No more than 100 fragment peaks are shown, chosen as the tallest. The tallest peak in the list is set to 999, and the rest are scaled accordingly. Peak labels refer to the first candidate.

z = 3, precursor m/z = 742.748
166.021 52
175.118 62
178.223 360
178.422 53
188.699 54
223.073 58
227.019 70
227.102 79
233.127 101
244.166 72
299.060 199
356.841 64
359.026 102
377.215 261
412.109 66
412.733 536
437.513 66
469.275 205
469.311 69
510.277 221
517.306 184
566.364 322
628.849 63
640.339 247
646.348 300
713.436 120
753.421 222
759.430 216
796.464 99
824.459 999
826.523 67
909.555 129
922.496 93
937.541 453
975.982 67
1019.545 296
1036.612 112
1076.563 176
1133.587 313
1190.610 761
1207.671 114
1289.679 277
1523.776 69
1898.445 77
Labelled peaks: {"y1": 175.12, "b7 2+": 377.22, "b8 2+": 412.73, "b9 2+": 469.28, "y8 2+": 510.28, "y4": 517.31, "b6": 640.34, "y5": 646.35, "b7": 753.42, "y6": 759.43, "a8": 796.46, "b8": 824.46, "y7": 922.50, "b9": 937.54, "y8": 1019.55, "b10": 1036.61, "y9": 1076.56, "y10": 1133.59, "y11": 1190.61, "b13": 1207.67, "y12": 1289.68}
Top hit: RVPDTALAIVGGGPYLETLQR (99%)
Calculated mass: 2225.2168 Da
Cleavages seen: 13 of 20

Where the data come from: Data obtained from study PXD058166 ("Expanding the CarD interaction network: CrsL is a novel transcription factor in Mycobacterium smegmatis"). Source organism: Mycolicibacterium smegmatis. The sample: material: cells; genotype: ApeB-FLAG; treatment: anhydrotetracycline induction; dose: 10 ng/mL anhydrotetracycline; time: stationary phase (24 h); medium: Middlebrook 7H9 with 0.2% glycerol and 0.05% Tween 80; extract: anti-FLAG immunoprecipitation eluate. Proteolytic enzyme: trypsin. Which instrument and fragmentation? Orbitrap Fusion Lumos and HCD.